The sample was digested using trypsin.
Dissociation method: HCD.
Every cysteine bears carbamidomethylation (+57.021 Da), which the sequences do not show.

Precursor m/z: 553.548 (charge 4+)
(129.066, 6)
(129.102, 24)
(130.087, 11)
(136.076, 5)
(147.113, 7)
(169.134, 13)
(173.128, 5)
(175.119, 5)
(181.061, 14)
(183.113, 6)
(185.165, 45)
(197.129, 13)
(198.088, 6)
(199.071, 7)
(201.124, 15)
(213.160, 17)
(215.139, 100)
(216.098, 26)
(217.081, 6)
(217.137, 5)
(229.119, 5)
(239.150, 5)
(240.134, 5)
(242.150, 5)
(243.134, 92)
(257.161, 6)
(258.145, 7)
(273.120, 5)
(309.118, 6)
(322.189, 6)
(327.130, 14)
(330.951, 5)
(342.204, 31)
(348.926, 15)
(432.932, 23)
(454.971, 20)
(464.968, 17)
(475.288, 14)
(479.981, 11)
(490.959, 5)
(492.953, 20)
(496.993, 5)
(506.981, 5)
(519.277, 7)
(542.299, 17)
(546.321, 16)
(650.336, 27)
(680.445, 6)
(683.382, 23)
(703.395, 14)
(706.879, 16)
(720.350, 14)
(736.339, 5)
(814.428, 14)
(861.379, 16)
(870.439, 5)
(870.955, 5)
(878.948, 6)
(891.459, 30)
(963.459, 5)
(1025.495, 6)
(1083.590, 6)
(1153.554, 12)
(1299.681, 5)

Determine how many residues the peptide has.
20 residues.

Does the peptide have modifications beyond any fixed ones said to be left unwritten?
No, none to report.

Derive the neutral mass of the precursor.
M = (m/z − 1.00728) × 4 = 2210.163 Da.

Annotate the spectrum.
129.10 = y1-H2O, 130.09 = y1-NH3, 147.11 = y1, 173.13 = internal-LS-CO, 183.11 = internal-LS-H2O, 185.17 = internal-VL-CO, 198.09 = internal-SQ-H2O, 199.07 = internal-ES-H2O, 201.12 = internal-LS, 213.16 = internal-VL, 215.14 = a2, 216.10 = internal-SQ, 217.08 = internal-ES, 229.12 = internal-EV, 242.15 = internal-QL, 243.13 = b2, 257.16 = y2-H2O, 258.15 = y2-NH3, 273.12 = internal-GSQ, 342.20 = b3, 475.29 = y4, 542.30 = y10 2+, 546.32 = y5, 650.34 = y12 2+, 683.38 = y6, 706.88 = y13 2+, 814.43 = y15 2+, 870.44 = y16-NH3 2+, 878.95 = y16 2+, 1083.59 = y10, 1299.68 = y12

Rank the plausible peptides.
LEVLESQLSEGSQKHASLQK
Chance of being right: 0.99
Close rivals: none

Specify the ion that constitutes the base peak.
Peak at m/z 215.139, assigned a2: the first 2 residues (LE), charge 1+, minus CO.

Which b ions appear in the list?
b2 and b3.